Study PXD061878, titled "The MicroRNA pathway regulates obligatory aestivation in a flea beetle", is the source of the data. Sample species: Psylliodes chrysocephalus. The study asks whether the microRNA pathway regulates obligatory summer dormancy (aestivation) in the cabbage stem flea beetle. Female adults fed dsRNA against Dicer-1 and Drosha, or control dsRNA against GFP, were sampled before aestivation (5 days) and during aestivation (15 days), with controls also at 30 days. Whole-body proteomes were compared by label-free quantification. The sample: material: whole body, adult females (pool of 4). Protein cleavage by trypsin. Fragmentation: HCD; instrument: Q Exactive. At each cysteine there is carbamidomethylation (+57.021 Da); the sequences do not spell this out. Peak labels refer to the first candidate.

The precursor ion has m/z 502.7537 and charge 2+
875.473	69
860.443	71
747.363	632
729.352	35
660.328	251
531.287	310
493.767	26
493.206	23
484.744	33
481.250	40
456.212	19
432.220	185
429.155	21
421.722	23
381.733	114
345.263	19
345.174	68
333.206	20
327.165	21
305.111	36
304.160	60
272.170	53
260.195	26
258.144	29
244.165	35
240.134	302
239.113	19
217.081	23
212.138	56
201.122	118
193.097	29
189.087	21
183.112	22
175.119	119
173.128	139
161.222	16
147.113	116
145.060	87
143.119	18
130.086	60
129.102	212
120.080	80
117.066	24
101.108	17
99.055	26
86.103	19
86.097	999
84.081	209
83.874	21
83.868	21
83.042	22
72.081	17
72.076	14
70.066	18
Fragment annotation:
175.119 y1
304.160 y2
432.220 y3
531.287 y4
660.328 y5
747.363 y6
860.443 y7
145.060 b2
258.144 b3
345.174 b4
729.352 y6-H2O
421.722 y7-H2O++
240.134 b3-H2O
327.165 b4-H2O
456.212 b5-H2O
117.066 a2
173.128 internal SL-CO
183.112 internal SL-H2O
189.087 internal SE-CO
201.122 internal SL
217.081 internal SE
72.081 immonium V
86.097 immonium L/I
Assignment: GSLSEVQER
ID confidence: 0.99
Next best: n/a
Modified residues: none
Formula: C40H69N13O17
Intensity explained: 71%
Bonds covered: 7 of 8
Protein: Myosin heavy chain, muscle (PSYICH_LOCUS1747, A0A9P0CBR1)
Neutral mass: 1003.493 Da
Stretches of unproven order: G1-S2